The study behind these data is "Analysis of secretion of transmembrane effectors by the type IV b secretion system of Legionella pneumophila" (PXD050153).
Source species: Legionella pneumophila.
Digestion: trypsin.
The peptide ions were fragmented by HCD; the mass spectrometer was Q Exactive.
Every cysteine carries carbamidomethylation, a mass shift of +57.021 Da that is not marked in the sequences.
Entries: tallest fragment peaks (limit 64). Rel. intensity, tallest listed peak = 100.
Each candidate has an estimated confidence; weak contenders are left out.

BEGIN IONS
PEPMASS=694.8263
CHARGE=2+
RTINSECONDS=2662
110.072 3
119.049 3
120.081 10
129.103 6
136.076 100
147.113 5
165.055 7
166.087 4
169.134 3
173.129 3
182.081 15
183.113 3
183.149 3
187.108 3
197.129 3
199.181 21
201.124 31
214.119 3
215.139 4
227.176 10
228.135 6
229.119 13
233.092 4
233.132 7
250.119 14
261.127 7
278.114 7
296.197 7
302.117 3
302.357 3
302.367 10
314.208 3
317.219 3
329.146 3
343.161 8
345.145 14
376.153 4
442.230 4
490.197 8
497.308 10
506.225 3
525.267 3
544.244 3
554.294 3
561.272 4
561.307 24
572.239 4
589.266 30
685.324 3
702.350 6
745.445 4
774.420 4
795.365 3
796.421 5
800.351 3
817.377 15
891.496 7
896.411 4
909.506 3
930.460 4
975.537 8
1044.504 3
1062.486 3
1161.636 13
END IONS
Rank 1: M[+15.9949]LDNVIDINYY - very high
Mods: oxidation on M1 | Precursor error: +3.7 ppm | Intensity explained: 60% | Cleavages seen: 9 of 10 | Measured neutral mass: 1387.638 Da
Matched peaks: 182.08 (y1) | 345.15 (y2) | 261.13 (b2) | 376.15 (b3) | 490.20 (b4) | 589.27 (b5) | 702.35 (b6) | 817.38 (b7) | 930.46 (b8) | 1044.50 (b9) | 197.13 (b2-64) | 525.27 (b5-64) | 572.24 (b5-17) | 685.32 (b6-17) | 800.35 (b7-17) | 233.13 (a2) | 561.27 (a5) | 201.12 (int(LD-28)) | 214.12 (int(NV)) | 228.14 (int(IN)) | 229.12 (int(LD)) | 250.12 (int(NY-28)) | 278.11 (int(NY)) | 329.15 (int(DNV)) | 343.16 (int(LDN)) | 442.23 (int(LDNV)) | 506.23 (int(DINY)) | 136.08 (immonium Y)